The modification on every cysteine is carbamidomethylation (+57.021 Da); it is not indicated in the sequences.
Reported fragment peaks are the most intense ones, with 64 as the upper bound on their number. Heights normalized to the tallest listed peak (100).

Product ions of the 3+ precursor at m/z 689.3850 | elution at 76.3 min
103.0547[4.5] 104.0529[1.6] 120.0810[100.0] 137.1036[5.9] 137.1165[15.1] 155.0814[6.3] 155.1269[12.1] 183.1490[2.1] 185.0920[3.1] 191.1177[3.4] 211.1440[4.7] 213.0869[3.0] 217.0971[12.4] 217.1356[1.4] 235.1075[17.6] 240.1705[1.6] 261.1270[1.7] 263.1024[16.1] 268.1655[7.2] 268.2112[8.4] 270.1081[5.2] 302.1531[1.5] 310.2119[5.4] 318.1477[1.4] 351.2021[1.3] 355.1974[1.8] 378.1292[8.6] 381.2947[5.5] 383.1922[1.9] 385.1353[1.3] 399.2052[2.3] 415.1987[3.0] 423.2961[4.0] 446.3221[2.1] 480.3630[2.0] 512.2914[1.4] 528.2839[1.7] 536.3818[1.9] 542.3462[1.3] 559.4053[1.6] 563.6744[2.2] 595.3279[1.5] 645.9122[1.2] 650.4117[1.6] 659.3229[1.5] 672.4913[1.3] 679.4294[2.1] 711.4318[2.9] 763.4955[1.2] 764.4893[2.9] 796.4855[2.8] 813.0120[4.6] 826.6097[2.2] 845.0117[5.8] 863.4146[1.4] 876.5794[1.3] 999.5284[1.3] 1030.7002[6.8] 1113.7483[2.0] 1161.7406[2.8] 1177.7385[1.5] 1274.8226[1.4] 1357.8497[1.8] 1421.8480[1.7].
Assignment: FDDPGLM(ox)LMGFK(+8)PLVLLK(+8)
Assignment confidence: 55%
Other possibilities: FDDPGLMLM(ox)GFK(+8)PLVLLK(+8) [45%]
Neutral mass: 2065.133 Da
Annotated peaks under the best match:
104.0529  imm M
120.0810  imm F
137.1165  y1-H2O
155.0814  int(PG)
155.1269  y1
183.1490  int(PL-CO)
185.0920  int(DP-CO)
211.1440  int(PL)
213.0869  int(DP)
235.1075  a2
261.1270  int(LM(ox))
263.1024  b2
268.1655  int(PGL)
268.2112  y2
270.1081  int(DPG)
302.1531  int(LMG)
310.2119  int(PLV)
318.1477  int(GLM(ox))
378.1292  b3
381.2947  y3
383.1922  int(DPGL)
385.1353  int(DDPG)
415.1987  int(PGLM(ox))
423.2961  int(PLVL)
446.3221  int(K(+8)PLV)
480.3630  y4
528.2839  int(PGLM(ox)L)
536.3818  int(PLVLL)
563.6744  y15+++
659.3229  int(PGLM(ox)LM)
679.4294  y12-CH4SO++
711.4318  y12++
764.4893  y14-CH4SO++
796.4855  y14++
813.0120  y15-CH4SO++
826.6097  y7
845.0117  y15++
1030.7002  y9
1161.7406  y10
1274.8226  y11
1421.8480  y12

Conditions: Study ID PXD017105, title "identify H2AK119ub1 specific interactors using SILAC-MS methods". Source species: Homo sapiens. Enzyme: trypsin. The spectra come from Q Exactive, and fragmentation was by HCD.